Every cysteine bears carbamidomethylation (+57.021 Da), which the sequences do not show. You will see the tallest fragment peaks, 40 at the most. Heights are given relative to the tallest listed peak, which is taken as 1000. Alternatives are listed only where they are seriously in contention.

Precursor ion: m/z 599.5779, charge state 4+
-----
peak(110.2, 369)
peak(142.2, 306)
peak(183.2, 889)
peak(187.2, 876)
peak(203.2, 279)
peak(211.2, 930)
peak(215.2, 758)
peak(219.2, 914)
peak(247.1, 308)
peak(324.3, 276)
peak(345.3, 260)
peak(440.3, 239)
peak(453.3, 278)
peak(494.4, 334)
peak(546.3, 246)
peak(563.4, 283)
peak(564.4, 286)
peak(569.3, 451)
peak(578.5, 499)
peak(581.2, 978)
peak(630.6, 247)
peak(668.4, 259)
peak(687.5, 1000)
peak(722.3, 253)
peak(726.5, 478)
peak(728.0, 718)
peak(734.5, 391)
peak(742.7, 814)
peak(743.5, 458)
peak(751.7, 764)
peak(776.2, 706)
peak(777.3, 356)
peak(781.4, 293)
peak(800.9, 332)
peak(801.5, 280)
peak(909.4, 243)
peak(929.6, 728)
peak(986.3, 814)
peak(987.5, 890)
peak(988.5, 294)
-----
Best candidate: ITPLIEQVQNVNHQLVEQHR
Chance of being right: 0.99
Runners-up: none
Modified residues: none | Calculated mass: 2394.2768 Da | Precursor error: +2.4 ppm | Matched intensity: 40% | Backbone bonds with an ion: 12 of 19 | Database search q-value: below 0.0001 | Precursor neutral mass: 2394.282 Da | Residues the ladder does not order: I1-T2, P3-L4, E6-Q7, V11-H13, Q18-R20
What each peak is: 110.2: Imm-H, 187.2: a2+, 215.2: b2+, 440.3: y3+, 569.3: y4+, 630.6: y10++, 668.4: y5+, 687.5: y11++, 728.0: y18+++, 751.7: y12++, 781.4: y6+, 800.9: y13++, 909.4: y7+, 929.6: y15++, 986.3: y16++

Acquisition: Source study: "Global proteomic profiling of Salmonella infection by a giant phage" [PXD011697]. The sample analysed here came from Salmonella phage SPN3US. Conditions of this sample: material: cells; medium: M9CA medium with glucose. Proteins were digested with trypsin. The spectra were recorded on Orbitrap Fusion Lumos. The fragment scans are low resolution (about ±0.5 m/z).